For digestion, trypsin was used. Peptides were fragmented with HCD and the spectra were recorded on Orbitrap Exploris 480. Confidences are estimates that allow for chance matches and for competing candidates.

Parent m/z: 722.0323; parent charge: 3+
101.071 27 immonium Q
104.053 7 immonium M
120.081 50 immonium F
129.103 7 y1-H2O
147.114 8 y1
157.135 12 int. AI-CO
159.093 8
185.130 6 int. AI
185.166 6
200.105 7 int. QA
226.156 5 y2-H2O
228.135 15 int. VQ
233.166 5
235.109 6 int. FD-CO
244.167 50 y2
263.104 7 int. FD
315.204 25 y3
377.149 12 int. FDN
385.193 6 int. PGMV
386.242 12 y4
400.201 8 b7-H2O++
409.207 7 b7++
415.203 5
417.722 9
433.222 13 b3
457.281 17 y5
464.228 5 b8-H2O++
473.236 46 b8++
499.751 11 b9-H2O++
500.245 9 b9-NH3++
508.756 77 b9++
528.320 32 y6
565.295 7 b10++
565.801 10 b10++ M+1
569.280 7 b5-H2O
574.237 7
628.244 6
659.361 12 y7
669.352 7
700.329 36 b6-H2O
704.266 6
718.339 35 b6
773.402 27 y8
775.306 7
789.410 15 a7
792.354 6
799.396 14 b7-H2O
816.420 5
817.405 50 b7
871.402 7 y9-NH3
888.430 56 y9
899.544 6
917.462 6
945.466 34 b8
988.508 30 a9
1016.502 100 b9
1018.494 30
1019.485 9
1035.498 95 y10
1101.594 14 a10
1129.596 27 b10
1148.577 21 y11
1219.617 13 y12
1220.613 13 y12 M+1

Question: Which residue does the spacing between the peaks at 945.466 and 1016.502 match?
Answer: The gap comes to 71.036. The residue that fits is alanine (A), residue mass 71.037.

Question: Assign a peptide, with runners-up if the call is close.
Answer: EFRPGMVQAIFDNMAAAAPK
Probability: 0.99

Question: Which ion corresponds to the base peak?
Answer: m/z 1016.502: b9, the first 9 residues (EFRPGMVQA), charge 1+.

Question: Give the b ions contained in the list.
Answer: b3, b6, b7, b8, b9 and b10.

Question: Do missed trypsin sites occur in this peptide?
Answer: Zero.